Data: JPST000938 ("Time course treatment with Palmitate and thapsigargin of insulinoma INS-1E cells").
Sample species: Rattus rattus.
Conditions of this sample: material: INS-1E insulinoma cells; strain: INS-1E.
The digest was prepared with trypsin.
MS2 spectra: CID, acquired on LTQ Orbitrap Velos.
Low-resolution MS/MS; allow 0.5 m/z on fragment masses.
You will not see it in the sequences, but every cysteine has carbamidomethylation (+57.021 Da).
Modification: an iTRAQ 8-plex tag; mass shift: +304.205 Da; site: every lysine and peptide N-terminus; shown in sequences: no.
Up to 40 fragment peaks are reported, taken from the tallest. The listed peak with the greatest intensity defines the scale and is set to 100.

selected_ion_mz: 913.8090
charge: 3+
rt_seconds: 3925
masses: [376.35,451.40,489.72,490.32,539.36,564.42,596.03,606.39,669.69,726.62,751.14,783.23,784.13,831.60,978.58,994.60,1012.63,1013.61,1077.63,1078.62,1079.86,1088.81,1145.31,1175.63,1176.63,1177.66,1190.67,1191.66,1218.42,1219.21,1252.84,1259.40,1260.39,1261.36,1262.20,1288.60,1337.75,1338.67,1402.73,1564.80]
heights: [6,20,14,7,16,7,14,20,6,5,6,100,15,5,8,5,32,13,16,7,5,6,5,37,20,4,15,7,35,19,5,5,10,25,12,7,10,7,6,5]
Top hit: ATEPQM(+15.99)VLFNLYDDW(+31.99)LK
Confidence: 0.80
Not ruled out: ATEP(+15.99)QMVLFNLYDDW(+31.99)LK [0.05]
The peaks do not settle the modification site.
Assignments for the leading candidate: y1 = 451.40, y2 = 564.42, y5 = 1012.63, y6 = 1175.63, y7 = 1288.60, y8 = 1402.73, b1 = 376.35, b3 = 606.39, b5 = 831.60, b6 = 978.58, b6^2+ = 489.72, b7 = 1077.63, b7^2+ = 539.36, b8 = 1190.67, b8^2+ = 596.03, b9 = 1337.75, b9^2+ = 669.69, b10^2+ = 726.62, b11 = 1564.80, b11^2+ = 783.23, b15^2+ = 1088.81, b16^2+ = 1145.31, y5-18 = 994.60, y5 iso1 = 1013.61, b7 iso1 = 1078.62, y6 iso1 = 1176.63, b8 iso1 = 1191.66, b9 iso1 = 1338.67